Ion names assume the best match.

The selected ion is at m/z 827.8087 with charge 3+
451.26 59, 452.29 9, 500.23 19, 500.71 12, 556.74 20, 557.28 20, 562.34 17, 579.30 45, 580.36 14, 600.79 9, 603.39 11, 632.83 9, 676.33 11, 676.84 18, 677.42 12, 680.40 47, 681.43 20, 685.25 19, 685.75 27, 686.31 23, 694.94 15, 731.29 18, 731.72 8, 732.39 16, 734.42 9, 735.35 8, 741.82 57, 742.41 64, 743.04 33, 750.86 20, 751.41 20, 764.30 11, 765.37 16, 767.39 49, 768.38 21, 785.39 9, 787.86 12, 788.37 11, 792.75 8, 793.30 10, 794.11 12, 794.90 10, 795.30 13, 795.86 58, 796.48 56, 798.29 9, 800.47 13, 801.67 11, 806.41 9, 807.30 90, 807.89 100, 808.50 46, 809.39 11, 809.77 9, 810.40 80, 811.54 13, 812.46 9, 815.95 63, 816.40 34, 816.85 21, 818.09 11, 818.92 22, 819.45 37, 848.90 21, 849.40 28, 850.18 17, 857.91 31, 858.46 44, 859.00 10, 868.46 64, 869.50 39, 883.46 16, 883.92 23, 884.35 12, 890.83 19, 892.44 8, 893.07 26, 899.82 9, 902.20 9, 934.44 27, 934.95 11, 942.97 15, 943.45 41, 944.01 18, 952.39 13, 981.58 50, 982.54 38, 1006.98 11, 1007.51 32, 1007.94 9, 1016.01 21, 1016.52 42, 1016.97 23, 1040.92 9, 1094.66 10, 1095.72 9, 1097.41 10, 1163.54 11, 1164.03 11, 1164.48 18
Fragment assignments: y1+ at 451.26; y1+ M+1 at 452.29; b7++ at 556.74; y2-NH3+ at 562.34; y2+ at 579.30; y2+ M+1 at 580.36; y3+ at 680.40; y3+ M+1 at 681.43; b4+ at 734.42; y11++ or b11-H2O++ at 741.82; b11++ at 750.86; y4+ at 767.39; y4+ M+1 at 768.38; b12++ at 807.89; b13++ at 858.46; y5+ at 868.46; y5+ M+1 at 869.50; y6+ at 981.58; y6+ M+1 at 982.54; b16++ at 1016.52; y7+ at 1094.66
Best hit: (+304.21)-TISQHQISTSIITSTQK(+304.21)
How sure: confident
Not ruled out: -
PTMs: a TMTpro tag on the N-terminus and a TMTpro tag on K17 | Formula: C95[13C]14H187N25[15N]4O35 | Theoretical neutral mass: 2480.4095 Da | Bond coverage: 9 of 16 | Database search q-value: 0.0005 | Protein: NADH-ubiquinone oxidoreductase chain 5 (MT-ND5, P03915) | Protein's organism: Homo sapiens

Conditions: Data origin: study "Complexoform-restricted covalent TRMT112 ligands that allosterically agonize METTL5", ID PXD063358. Species of origin: Homo sapiens. The sample: strain: Ramos; material: cells; extract: streptavidin enrichment of probe-labelled proteins (protein-directed ABPP); method: TMT multiplex, MS3, Orbitrap; multiplexed conditions: DMSO or competitors FWG-1A, FWG-1B, FWG-2A, FWG-2B (50 µM, 3 h) followed by alkyne probes FWG-3A, FWG-3B, FWG-4A, FWG-4B (10 µM, 1 h); fraction: 10. The digestion used trypsin. Precursor fragmentation: CID. Fragment m/z values are accurate only to about 0.5.